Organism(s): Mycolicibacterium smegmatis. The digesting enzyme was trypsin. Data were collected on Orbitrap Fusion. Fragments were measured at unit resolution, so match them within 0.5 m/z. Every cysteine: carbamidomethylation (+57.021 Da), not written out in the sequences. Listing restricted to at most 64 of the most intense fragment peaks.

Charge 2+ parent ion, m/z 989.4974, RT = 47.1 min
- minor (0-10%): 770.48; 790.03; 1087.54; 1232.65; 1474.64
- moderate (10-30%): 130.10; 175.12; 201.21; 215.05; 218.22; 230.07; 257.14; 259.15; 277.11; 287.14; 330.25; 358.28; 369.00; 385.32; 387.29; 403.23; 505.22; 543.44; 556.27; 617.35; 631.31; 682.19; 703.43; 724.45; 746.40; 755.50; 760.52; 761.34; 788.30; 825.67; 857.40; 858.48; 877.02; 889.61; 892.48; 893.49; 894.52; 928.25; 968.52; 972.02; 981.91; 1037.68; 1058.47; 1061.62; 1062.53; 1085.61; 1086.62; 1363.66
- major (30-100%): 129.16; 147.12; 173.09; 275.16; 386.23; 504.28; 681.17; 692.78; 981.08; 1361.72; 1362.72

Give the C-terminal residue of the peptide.
Lysine (K)

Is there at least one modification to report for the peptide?
None to report.

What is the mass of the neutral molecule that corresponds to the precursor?
Result 1976.980 Da; calc: (m/z − 1.00728) × 2.

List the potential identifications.
SLEENQRVEFEITQGAK
Estimated confidence: almost certain, 99%

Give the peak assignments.
129.16 -> y1-H2O | 147.12 -> y1 | 173.09 -> a2 | 201.21 -> b2 | 218.22 -> y2 | 257.14 -> y3-H2O | 275.16 -> y3 | 330.25 -> b3 | 385.32 -> y4-H2O | 386.23 -> y4-NH3 | 387.29 -> y4-NH3 13C | 403.23 -> y4 | 504.28 -> y5 | 505.22 -> y5 13C | 543.44 -> b9++ | 556.27 -> b5-NH3 | 617.35 -> y6 | 703.43 -> y12++ | 746.40 -> y7 | 760.52 -> y13++ | 857.40 -> b7 | 858.48 -> b7 13C | 889.61 -> y15++ | 893.49 -> y8 | 1085.61 -> b9 | 1232.65 -> b10 | 1361.72 -> b11 | 1362.72 -> b11 13C | 1474.64 -> b12